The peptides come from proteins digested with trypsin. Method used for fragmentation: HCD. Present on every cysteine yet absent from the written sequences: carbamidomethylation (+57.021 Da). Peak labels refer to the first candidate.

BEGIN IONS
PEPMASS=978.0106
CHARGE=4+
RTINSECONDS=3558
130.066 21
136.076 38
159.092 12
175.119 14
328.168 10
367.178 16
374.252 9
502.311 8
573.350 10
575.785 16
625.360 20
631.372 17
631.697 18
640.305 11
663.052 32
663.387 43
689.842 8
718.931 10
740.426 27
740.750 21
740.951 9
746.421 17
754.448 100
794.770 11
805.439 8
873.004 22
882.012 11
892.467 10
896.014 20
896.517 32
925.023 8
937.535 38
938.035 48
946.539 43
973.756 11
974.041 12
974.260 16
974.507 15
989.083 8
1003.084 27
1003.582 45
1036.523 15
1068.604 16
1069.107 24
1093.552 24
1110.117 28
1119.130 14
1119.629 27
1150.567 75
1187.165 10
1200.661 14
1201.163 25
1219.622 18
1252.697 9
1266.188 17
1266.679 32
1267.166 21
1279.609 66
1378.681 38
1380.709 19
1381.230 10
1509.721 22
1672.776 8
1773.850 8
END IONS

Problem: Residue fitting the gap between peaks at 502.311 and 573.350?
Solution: The step is 71.039; alanine (A) has residue mass 71.037 and matches it.

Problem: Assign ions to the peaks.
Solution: 175.119 y1 | 374.252 y3 | 502.311 y4 | 573.350 y5 | 805.439 y7 | 892.467 y8 | 1036.523 y10 | 1093.552 y11 | 1150.567 y12 | 575.785 y12²⁺ | 1279.609 y13 | 640.305 y13²⁺ | 1378.681 y14 | 689.842 y14²⁺ | 1509.721 y15 | 1672.776 y16 | 1773.850 y17 | 718.931 b14²⁺ | 754.448 b15²⁺ | 896.014 b17²⁺ | 946.539 b18²⁺ | 1003.084 b19²⁺ | 1068.604 b20²⁺ | 1119.130 b21²⁺ | 746.421 b21³⁺ | 1200.661 b22²⁺ | 1266.188 b23²⁺ | 937.535 b18-H2O²⁺ | 938.035 b18-NH3²⁺ | 1110.117 b21-H2O²⁺ | 973.756 prec-NH3⁴⁺ | 136.076 imm(Y) | 159.092 imm(W) | 896.517 b17²⁺ iso1 | 1003.582 b19²⁺ iso1 | 1069.107 b20²⁺ iso1 | 1119.629 b21²⁺ iso1 | 1201.163 b22²⁺ iso1 | 1266.679 b23²⁺ iso1

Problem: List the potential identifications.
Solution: QRLAGRVPLIGFAGAPWTLMTYMVEGGGSSTMAQAKR
Confidence in the match: firm
Other contenders: nothing close

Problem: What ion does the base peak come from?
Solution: m/z 754.448 is identified as b15²⁺, representing the first 15 residues (QRLAGRVPLIGFAGA), charge 2+.

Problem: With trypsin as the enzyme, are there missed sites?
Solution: Yes, 3: after R2, R6 and K36.

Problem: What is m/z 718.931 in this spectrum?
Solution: m/z 718.931 = b14²⁺; the first 14 residues (QRLAGRVPLIGFAG), charge 2+.

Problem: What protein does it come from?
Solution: Uroporphyrinogen decarboxylase (UROD, P06132), residues 143 to 179.